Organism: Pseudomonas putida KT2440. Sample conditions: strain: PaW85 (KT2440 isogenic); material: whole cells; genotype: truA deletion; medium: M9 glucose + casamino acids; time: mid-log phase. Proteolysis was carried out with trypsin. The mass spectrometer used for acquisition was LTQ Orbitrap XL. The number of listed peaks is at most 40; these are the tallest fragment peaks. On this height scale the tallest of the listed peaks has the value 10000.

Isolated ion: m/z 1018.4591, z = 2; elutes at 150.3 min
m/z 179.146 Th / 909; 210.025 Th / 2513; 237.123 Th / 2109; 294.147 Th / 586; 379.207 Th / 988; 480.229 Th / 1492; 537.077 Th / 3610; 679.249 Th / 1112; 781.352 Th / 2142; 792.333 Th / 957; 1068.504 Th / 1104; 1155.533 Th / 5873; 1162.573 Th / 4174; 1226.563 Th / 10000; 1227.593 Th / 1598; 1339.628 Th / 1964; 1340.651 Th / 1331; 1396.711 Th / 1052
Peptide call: TYGC[+57.0215]GSAIASSSLATEWM[+15.9949]K
ID confidence: strong, 90%
Other possibilities: none
Precursor error: +0.5 ppm
Intensity explained: 68%
Bonds covered: 6 of 18
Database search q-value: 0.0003
Protein: Iron-sulfur cluster assembly scaffold protein IscU (iscU, Q88PK7)
Protein's organism: Pseudomonas putida
Neutral mass: 2034.904 Da
Ion assignments: 237.12 is a2; 294.15 is y2; 480.23 is y3; 679.25 is b7-H2O; 781.35 is y6; 792.33 is b8-H2O; 1068.50 is y9; 1155.53 is y10; 1162.57 is y11-CH4SO; 1226.56 is y11